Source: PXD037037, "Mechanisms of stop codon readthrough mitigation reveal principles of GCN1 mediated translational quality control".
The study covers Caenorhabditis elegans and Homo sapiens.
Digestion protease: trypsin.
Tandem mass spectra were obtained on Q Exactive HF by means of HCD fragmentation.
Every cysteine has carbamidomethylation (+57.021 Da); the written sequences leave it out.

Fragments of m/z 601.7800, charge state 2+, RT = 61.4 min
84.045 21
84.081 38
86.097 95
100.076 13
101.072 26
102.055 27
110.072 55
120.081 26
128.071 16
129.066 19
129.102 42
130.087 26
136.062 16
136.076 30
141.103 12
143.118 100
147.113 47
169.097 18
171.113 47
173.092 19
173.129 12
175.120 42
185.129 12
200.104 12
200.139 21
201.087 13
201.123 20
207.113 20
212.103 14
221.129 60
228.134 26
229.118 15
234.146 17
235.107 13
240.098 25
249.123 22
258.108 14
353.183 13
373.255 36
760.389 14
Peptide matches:
* TFAQGADAM(+15.99)FK: 0.60
Measured neutral mass: 1201.545 Da
Peak labels:
ion	m/z
y1	147.113
b2	249.123
y1-H2O	129.102
y1-NH3	130.087
a2	221.129
immonium Q-NH3	84.045
immonium K-NH3	84.081
immonium Q	101.072
immonium F	120.081